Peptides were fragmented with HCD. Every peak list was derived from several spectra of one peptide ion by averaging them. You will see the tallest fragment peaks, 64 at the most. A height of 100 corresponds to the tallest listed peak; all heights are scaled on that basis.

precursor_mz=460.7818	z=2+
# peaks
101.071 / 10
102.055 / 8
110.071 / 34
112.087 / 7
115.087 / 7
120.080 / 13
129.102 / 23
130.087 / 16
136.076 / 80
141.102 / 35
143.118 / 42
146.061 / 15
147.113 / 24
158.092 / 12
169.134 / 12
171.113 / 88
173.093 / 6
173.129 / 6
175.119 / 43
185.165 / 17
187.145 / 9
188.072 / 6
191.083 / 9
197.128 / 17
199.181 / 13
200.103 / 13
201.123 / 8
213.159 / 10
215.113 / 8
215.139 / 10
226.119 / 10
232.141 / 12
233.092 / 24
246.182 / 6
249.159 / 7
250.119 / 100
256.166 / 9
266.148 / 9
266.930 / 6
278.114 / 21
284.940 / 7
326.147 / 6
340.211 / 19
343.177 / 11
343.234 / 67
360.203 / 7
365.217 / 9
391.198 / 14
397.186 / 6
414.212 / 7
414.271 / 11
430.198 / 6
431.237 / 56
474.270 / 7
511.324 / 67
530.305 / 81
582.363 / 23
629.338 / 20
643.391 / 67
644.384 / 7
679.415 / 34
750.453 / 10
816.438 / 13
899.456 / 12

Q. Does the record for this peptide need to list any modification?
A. The answer is no.

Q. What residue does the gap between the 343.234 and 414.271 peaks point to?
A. Gap: 71.037 | Match: alanine (A) | Residue mass: 71.037

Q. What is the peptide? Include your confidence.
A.
1) VAAPAPAPVK (0.99)

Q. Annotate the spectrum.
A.
147.11  y1+
246.18  y2+
343.23  y3+
414.27  y4+
511.32  y5+
256.17  y5++
582.36  y6+
679.42  y7+
340.21  y7++
750.45  y8+
171.11  b2+
129.10  y1-H2O+
130.09  y1-NH3+
143.12  a2+
266.15  int(PAP)
365.22  int(PAPV)

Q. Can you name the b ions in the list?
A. b2.

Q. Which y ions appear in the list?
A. y1, y2, y3, y4, y5, y6, y7 and y8.

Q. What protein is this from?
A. Maltose operon periplasmic protein (malM, P03841), residues 241 to 250.

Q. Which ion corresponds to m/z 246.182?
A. m/z 246.182 is y2+: the last 2 residues (VK), charge 1+.